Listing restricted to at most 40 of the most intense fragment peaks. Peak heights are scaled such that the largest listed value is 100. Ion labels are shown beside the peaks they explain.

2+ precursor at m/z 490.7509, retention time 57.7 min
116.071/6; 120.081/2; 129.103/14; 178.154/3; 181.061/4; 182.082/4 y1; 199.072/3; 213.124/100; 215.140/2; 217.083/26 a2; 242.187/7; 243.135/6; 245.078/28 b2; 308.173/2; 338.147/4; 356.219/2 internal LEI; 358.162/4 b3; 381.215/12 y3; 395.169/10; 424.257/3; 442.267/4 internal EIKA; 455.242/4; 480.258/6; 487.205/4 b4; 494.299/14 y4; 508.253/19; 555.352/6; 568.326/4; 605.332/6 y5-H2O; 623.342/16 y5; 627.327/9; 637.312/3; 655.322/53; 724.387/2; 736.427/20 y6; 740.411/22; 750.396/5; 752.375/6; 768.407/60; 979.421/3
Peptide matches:
1. DELEIKAY	99%
Molecular formula: C44H69N9O16; Calculated monoisotopic mass: 979.4862 Da; Precursor error: +1.0 ppm; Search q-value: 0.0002; Measured neutral mass: 979.487 Da; Residues whose order the peaks leave open: D1-E2, K6-A7

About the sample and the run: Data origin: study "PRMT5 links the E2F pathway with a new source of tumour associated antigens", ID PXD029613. Organism: Homo sapiens. Experimental condition: strain: HCT116; material: colon cancer cells. Prep note: protease digestion skipped. Acquired on Orbitrap Fusion Lumos.